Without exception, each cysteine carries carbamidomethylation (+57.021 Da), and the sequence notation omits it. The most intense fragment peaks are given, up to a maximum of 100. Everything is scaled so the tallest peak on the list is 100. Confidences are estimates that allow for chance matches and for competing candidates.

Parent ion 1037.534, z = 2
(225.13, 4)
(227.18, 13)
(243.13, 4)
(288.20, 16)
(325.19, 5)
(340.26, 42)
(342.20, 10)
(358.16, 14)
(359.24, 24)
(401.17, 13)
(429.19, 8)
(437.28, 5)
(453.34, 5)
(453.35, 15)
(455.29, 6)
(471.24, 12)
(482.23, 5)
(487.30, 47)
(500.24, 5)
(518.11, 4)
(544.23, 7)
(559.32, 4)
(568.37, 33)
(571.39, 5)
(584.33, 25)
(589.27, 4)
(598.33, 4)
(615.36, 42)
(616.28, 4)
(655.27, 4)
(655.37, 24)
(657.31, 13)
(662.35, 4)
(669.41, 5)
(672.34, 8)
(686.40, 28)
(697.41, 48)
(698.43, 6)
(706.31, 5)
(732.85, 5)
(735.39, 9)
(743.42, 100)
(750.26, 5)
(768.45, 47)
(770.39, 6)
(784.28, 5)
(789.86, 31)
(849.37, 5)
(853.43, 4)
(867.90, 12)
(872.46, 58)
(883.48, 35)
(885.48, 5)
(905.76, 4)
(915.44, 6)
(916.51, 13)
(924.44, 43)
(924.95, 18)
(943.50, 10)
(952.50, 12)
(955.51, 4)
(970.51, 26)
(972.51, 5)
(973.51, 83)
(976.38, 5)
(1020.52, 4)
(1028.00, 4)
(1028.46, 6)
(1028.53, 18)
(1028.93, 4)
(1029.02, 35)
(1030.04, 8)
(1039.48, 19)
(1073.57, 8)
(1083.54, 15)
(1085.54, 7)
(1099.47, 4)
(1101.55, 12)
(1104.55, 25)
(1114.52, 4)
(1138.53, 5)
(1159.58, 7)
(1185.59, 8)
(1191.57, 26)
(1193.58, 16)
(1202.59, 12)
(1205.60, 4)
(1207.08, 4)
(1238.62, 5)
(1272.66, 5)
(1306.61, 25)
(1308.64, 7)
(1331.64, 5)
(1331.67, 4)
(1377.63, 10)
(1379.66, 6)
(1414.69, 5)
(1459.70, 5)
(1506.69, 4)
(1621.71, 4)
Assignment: IIILDEADSMTEGAQQALR (confidence 0.99)
PTMs: none | Intensity explained: 68% | Bonds covered: 16 of 18 | Residues whose order the peaks leave open: L18-R19
Fragment annotation: 288.20 (y(2)), 359.24 (y(3)), 487.30 (y(4)), 615.36 (y(5)), 686.40 (y(6)), 743.42 (y(7)), 872.46 (y(8)), 973.51 (y(9)), 1104.55 (y(10)), 1191.57 (y(11)), 1306.61 (y(12)), 1377.63 (y(13)), 1506.69 (y(14)), 1621.71 (y(15)), 867.90 (y(16)²⁺), 924.44 (y(17)²⁺), 227.18 (b(2)), 340.26 (b(3)), 453.35 (b(4)), 568.37 (b(5)), 697.41 (b(6)), 768.45 (b(7)), 883.48 (b(8)), 970.51 (b(9)), 1101.55 (b(10)), 1202.59 (b(11)), 1331.64 (b(12)), 1459.70 (b(14)), 598.33 (y(5)-NH3), 955.51 (y(9)-H2O), 915.44 (y(17)-H2O²⁺), 952.50 (b(9)-H2O), 1083.54 (b(10)-H2O), 1028.53 (parent-H2O²⁺), 1029.02 (parent-NH3²⁺), 342.20 (int. ILD), 358.16 (int. LDE), 471.24 (int. ILDE)

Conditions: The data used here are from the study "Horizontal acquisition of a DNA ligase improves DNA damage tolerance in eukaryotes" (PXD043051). This sample is of Adineta vaga origin. Digest: trypsin. Acquisition instrument: timsTOF Pro.